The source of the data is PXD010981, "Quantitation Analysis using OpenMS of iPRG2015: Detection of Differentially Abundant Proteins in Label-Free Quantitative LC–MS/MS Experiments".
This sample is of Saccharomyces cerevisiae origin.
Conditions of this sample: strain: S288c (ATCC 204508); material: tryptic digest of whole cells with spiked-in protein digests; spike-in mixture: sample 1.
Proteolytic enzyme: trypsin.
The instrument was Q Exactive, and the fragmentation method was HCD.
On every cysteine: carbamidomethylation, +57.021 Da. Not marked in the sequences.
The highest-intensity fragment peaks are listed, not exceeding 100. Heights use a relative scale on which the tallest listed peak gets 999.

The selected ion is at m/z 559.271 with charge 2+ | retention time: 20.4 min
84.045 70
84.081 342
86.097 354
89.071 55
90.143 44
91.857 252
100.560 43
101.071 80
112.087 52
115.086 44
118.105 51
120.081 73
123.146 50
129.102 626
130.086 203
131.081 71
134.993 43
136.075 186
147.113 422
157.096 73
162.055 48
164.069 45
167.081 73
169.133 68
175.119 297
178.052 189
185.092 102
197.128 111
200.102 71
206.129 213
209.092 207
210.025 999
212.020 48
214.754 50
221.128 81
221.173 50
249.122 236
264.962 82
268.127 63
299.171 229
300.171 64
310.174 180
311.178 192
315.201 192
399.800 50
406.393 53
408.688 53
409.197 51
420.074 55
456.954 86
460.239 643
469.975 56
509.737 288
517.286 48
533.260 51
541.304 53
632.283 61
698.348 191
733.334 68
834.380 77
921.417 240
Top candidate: VPSTTGDPSEK (99%)
PTMs: none | Formula: C46H76N12O20 | Calculated monoisotopic mass: 1116.5299 Da | Matched intensity: 36% | Backbone bonds with an ion: 7 of 10 | Order not fixed by the main ion series: G6-D7, P8-E10
Explained peaks: {"84.045": "Imm-E-H2O", "84.081": "Imm-K-NH3", "129.102": "y1-H2O", "130.086": "y1-NH3", "147.113": "y1", "169.133": "a2", "197.128": "b2", "408.688": "y8-H2O^2", "460.239": "y4", "509.737": "y10^2", "632.283": "y6", "733.334": "y7", "834.380": "y8", "921.417": "y9"}